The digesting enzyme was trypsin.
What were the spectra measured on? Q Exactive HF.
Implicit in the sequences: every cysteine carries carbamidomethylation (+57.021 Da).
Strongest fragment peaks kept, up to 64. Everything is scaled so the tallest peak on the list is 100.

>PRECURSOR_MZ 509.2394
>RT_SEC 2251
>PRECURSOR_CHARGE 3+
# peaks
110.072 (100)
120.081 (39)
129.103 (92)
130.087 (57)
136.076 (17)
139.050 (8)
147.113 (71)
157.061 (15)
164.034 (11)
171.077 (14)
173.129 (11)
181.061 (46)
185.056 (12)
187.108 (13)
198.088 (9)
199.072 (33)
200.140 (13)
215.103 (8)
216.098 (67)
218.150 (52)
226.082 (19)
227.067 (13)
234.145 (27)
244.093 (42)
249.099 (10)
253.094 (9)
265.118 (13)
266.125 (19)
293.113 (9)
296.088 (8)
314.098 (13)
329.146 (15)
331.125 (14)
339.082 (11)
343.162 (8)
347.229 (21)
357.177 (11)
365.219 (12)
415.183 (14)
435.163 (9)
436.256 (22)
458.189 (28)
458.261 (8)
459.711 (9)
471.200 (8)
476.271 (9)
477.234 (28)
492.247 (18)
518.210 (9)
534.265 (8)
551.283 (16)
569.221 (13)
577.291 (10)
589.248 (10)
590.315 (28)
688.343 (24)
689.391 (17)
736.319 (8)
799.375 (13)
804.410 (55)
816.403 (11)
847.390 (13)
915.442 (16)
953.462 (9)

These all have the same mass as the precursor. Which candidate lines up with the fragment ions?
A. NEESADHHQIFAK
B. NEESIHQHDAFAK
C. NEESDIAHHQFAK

Answer: B

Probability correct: 0.99
Fragment ions: 147.113: y_1+, 218.150: y_2+, 365.219: y_3+, 436.256: y_4+, 551.283: y_5+, 688.343: y_6+, 816.403: y_7+, 953.462: y_8+, 477.234: y_8++, 577.291: y_10++, 244.093: b_2+, 129.103: y_1-H2O+, 130.087: y_1-NH3+, 200.140: y_2-H2O+, 799.375: y_7-NH3+, 226.082: b_2-H2O+, 227.067: b_2-NH3+, 216.098: a_2+, 253.094: int(HD), 266.125: int(HQ), 471.200: int(HDAF), 518.210: int(HQHD), 110.072: Imm-H, 120.081: Imm-F